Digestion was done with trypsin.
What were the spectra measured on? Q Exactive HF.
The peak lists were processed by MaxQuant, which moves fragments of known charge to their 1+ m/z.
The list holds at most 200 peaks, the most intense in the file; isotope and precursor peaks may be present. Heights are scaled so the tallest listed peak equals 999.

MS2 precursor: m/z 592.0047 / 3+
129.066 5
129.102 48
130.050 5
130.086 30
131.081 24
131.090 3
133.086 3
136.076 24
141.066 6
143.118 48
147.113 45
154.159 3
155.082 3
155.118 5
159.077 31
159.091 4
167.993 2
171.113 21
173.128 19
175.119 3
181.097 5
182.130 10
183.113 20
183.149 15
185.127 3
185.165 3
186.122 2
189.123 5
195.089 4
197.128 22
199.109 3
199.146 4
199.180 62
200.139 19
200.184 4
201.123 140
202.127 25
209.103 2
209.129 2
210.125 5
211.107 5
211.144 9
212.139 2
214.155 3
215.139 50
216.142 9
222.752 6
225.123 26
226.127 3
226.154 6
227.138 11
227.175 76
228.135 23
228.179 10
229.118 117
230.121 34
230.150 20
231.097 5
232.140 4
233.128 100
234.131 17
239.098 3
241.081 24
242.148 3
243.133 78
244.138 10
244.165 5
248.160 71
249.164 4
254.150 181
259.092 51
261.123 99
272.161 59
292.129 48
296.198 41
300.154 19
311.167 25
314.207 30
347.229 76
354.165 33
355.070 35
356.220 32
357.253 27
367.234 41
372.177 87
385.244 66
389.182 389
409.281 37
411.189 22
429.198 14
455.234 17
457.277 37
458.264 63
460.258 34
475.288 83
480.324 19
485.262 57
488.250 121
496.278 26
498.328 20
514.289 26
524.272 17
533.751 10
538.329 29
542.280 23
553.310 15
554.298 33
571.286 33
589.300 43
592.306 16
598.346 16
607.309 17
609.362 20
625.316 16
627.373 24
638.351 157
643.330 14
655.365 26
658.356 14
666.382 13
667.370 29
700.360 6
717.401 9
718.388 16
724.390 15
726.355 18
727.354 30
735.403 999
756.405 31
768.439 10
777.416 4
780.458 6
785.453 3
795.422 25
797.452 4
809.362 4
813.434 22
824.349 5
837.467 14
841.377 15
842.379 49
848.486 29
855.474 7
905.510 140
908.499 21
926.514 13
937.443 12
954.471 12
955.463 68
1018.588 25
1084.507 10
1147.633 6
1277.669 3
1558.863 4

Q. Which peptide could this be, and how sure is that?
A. ASILLEELGLPYQVTK - 0.99

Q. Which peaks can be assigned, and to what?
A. y1-H2O at 129.102 | y1-NH3 at 130.086 | a2 at 131.081 | y1-NH3 M+1 at 131.090 | Imm-Y at 136.076 | b2-H2O at 141.066 | LG-CO internal at 143.118 | y1 at 147.113 | b2 at 159.077 | LG internal at 171.113 | SI-CO internal at 173.128 | SI-H2O internal at 183.113 | LP-CO internal at 183.149 | IL-CO internal at 199.180 | QV-CO internal at 200.139 | IL-CO internal M+1 at 200.184 | SI internal at 201.123 | SI internal M+1 at 202.127 | LP internal at 211.144 | LE-CO internal at 215.139 | LE-CO internal M+1 at 216.142 | LE-H2O internal at 225.123 | LE-H2O internal M+1 at 226.127 | IL internal at 227.175 | QV internal at 228.135 | IL internal M+1 at 228.179 | y2-H2O at 230.150 | EE-CO internal at 231.097 | PY-CO internal at 233.128 | PY-CO internal M+1 at 234.131 | EE-H2O internal at 241.081 | LE internal at 243.133 | LE internal M+1 at 244.138 | a3 at 244.165 | y2 at 248.160 | y2 M+1 at 249.164 | b3-H2O at 254.150 | EE internal at 259.092 | PY internal at 261.123 | b3 at 272.161 | YQ internal at 292.129 | SIL-H2O internal at 296.198 | ELG internal at 300.154 | y5-NH3²⁺ at 311.167 | SIL internal at 314.207 | y3 at 347.229 | LEE-H2O internal at 354.165 | LLE internal at 356.220 | b4-H2O at 367.234 | LEE internal at 372.177 | b4 at 385.244 | PYQ internal at 389.182 | EELG internal at 429.198 | y4-H2O at 457.277 | y4-NH3 at 458.264 | y4 at 475.288 | b5-H2O at 480.324 | LLEE internal at 485.262 | PYQV internal at 488.250 | b5 at 498.328 | PYQVT internal at 589.300 | b6-H2O at 609.362 | b6 at 627.373 | y5 at 638.351 | y6-H2O at 717.401 | y6 at 735.403 | b7 at 756.405 | y7 at 848.486 | y8 at 905.510 | b9-H2O at 908.499 | b9 at 926.514 | y9 at 1018.588 | y10 at 1147.633

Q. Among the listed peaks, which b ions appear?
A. b2, b3, b4, b5, b6, b7 and b9.